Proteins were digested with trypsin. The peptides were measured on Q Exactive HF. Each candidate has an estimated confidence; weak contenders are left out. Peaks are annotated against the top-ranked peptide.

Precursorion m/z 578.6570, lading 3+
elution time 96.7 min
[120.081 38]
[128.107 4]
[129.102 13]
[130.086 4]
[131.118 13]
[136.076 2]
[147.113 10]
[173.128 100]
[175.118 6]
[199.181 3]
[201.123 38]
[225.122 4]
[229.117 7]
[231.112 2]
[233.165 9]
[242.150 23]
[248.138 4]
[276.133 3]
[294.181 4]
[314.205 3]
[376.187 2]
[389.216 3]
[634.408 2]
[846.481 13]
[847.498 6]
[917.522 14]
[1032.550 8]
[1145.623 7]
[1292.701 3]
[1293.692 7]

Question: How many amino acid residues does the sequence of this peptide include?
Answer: It contains 15 residues.

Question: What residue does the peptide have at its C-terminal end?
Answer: It is lysine (K).

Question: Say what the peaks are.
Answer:
  147.113 y1 +K
  294.181 y2 +F
  634.408 y5 +RLA
  846.481 y7 +PD
  917.522 y8 +A
  1032.550 y9 +D
  1145.623 y10 +L
  1292.701 y11 +F
  201.123 b2 +SL
  314.205 b3 +L
  129.102 y1-18
  130.086 y1-17
  173.128 a2
  229.117 LD internal
  242.150 LQ internal
  248.138 QF-28 internal
  276.133 QF internal
  376.187 FLD internal
  389.216 LQF internal
  120.081 immonium F

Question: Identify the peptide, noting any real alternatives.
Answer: SLLQFLDAPDRLAFK (prob. 99%)

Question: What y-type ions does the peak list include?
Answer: y1, y2, y5, y7, y8, y9, y10 and y11.

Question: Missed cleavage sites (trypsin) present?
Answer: 1, located after R11.

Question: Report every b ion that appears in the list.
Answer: b2 and b3.